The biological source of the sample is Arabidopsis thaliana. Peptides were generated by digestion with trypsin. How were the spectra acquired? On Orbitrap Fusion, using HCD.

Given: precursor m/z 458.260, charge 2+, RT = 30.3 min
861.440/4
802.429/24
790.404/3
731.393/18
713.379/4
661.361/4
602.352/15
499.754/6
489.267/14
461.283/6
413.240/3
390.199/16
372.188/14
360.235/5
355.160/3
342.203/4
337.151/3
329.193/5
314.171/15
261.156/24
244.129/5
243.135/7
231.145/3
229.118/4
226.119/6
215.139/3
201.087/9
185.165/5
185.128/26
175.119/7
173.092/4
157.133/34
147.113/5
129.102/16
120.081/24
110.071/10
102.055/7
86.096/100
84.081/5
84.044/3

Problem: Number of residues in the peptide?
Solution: Residue count: 8.

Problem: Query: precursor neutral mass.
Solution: 914.505 Da [(m/z − 1.00728) × 2].

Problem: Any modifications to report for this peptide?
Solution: The answer is no.

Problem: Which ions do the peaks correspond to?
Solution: 147.113 y1, 261.156 y2, 390.199 y3, 489.267 y4, 602.352 y5, 731.393 y6, 802.429 y7, 185.128 b2, 314.171 b3, 129.102 y1-H2O, 244.129 y2-NH3, 372.188 y3-H2O, 713.379 y6-H2O, 157.133 a2, 173.092 int(AE-CO), 201.087 int(AE), 215.139 int(EL-CO), 229.118 int(VE), 243.135 int(EL), 342.203 int(ELV), 413.240 int(AELV), 84.044 immonium E-H2O, 84.081 immonium K-NH3, 86.096 immonium L/I, 102.055 immonium E

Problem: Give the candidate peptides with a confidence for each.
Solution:
1. IAELVENK: 0.99
Another precursor seems to contribute: FDLHAEAETGKR, 3+, precursor 458.56. Ions: 175.119 y1, 360.235 y3, 461.283 y4, 661.361 y6, 790.404 y7, 861.440 y8